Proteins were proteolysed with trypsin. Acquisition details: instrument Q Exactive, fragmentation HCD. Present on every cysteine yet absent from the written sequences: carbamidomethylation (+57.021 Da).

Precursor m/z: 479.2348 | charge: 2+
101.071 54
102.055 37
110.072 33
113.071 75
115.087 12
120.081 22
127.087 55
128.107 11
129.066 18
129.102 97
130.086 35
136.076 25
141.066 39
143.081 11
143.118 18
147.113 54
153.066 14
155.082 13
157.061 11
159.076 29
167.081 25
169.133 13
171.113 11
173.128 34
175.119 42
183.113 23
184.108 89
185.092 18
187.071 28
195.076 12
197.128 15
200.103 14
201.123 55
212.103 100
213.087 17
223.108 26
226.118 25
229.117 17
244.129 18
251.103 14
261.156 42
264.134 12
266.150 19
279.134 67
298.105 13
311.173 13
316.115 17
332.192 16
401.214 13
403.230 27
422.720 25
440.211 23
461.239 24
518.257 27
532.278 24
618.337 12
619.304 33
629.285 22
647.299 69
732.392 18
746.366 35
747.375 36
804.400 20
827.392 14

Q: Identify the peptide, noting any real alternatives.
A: [Delta:H(2)C(2)]-NAVEDAANK
Match probability: 0.90

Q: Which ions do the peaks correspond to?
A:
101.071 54 ?
102.055 37 E immonium
110.072 33 ?
113.071 75 a1
115.087 12 ?
120.081 22 ?
127.087 55 ?
128.107 11 ?
129.066 18 ?
129.102 97 y1-H2O
130.086 35 y1-NH3
136.076 25 ?
141.066 39 b1
143.081 11 ?
143.118 18 ?
147.113 54 y1
153.066 14 ?
155.082 13 ?
157.061 11 ?
159.076 29 ?
167.081 25 ?
169.133 13 ?
171.113 11 ?
173.128 34 ?
175.119 42 ?
183.113 23 ?
184.108 89 a2
185.092 18 ?
187.071 28 ?
195.076 12 b2-NH3
197.128 15 ?
200.103 14 ?
201.123 55 ?
212.103 100 b2
213.087 17 ?
223.108 26 ?
226.118 25 ?
229.117 17 ?
244.129 18 y2-NH3
251.103 14 ?
261.156 42 y2
264.134 12 ?
266.150 19 ?
279.134 67 ?
298.105 13 int(EDA-H2O)
311.173 13 b3
316.115 17 int(EDA)
332.192 16 y3
401.214 13 ?
403.230 27 y4
422.720 25 ?
440.211 23 b4
461.239 24 ?
518.257 27 y5
532.278 24 ?
618.337 12 ?
619.304 33 ?
629.285 22 y6-H2O
647.299 69 y6
732.392 18 ?
746.366 35 y7
747.375 36 ?
804.400 20 ?
827.392 14 ?

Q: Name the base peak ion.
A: The ion observed at m/z 212.103 is b2. It represents the first 2 residues (NA), charge 1+.